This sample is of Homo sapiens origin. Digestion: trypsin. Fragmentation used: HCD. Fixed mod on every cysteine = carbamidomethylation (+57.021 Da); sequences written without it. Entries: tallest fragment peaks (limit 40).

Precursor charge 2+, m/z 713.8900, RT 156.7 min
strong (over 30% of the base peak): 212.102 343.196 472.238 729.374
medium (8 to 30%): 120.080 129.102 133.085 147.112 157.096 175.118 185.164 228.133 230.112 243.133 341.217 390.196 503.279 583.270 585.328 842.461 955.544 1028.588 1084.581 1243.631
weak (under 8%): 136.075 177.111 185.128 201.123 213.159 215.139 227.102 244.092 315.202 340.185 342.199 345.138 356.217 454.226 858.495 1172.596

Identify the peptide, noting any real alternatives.
1. [Carbamyl]-SVLELIPELNEK [99%]

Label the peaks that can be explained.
[(729.374, "y6"), (472.238, "b4"), (343.196, "b3"), (212.102, "b2-H2O"), (230.112, "b2"), (228.133, "int(LN)"), (243.133, "int(LE)"), (842.461, "y7"), (955.544, "y8"), (503.279, "y4"), (129.102, "y1-H2O"), (1084.581, "y9"), (390.196, "y3"), (185.164, "int(VL-CO)"), (583.270, "int(PELNE)"), (147.112, "y1"), (356.217, "int(LEL)"), (340.185, "int(IPE)"), (244.092, "int(NE)"), (454.226, "b4-H2O"), (227.102, "int(PE)"), (215.139, "int(LE-CO)"), (315.202, "a3"), (213.159, "int(VL)"), (342.199, "int(VLE)")]

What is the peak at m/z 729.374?
The peak at m/z 729.374 is y6: the last 6 residues (PELNEK), charge 1+.

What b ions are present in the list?
b2, b3 and b4.

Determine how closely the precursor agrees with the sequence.
The error is -4.2 ppm, given a calculated m/z of 713.8930.

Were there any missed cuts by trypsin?
None were missed.